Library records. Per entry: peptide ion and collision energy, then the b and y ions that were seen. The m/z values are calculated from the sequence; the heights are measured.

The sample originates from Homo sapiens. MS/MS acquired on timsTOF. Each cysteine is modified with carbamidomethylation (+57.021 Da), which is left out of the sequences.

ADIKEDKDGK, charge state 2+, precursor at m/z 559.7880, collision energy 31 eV
  300.155 85 b3
  319.161 49 y3
  447.256 18 y4
  557.293 44 b5
  562.283 49 y5
  672.320 28 b6
  691.326 100 y6
  800.415 32 b7
  819.421 41 y7
  915.442 32 b8
  932.505 27 y8
  972.463 46 b9

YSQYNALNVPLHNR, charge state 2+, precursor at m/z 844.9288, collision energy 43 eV
  289.162 58 y2
  379.161 65 b3
  426.221 64 y3
  539.305 51 y4
  542.225 68 b4
  636.358 65 y5
  656.267 59 b5
  727.305 100 b6
  735.426 47 y6
  840.389 71 b7
  849.469 98 y7
  962.553 13 y8
  1033.590 53 y9
  1053.500 88 b9
  1147.633 29 y10

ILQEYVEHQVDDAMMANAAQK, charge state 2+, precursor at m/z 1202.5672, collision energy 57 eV
  346.208 99 y3
  355.234 93 b3
  417.246 91 y4
  531.289 53 y5
  602.326 74 y6
  647.340 53 b5
  733.366 35 y7
  746.408 54 b6
  864.407 91 y8
  875.451 100 b7
  935.444 34 y9
  1050.471 80 y10
  1140.568 93 b9
  1165.498 27 y11
  1540.728 15 b13
  1671.768 58 b14

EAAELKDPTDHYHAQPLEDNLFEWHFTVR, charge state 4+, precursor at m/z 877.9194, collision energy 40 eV
  522.303 49 y4
  561.280 100 y8++
  604.283 65 b11++
  642.346 43 b6
  659.362 75 y5
  757.373 34 b7
  845.442 51 y6
  853.892 96 b15++
  854.425 16 b8
  901.947 77 y14++
  974.484 49 y7
  1001.495 37 y16++
  1121.553 34 y8
  1138.017 49 b20++
  1194.559 60 b21++

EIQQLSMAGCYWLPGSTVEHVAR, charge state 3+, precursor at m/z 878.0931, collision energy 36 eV
  371.193 33 b3
  499.251 79 b4
  526.778 64 y10++
  583.320 67 y11++
  612.335 42 b5
  710.394 45 y6
  811.442 34 y7
  866.417 76 y15++
  901.445 49 b8
  901.936 56 y16++
  955.496 10 y9
  967.456 68 y17++
  1010.972 47 y18++
  1052.548 61 y10
  1067.514 76 y19++
  1118.497 63 b10
  1131.543 100 y20++
  1165.632 39 y11

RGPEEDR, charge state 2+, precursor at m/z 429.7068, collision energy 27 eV
  290.146 100 y2
  419.188 62 y3
  440.225 71 b4
  548.231 28 y4
  569.268 41 b5
  645.284 56 y5
  684.295 35 b6
  702.305 59 y6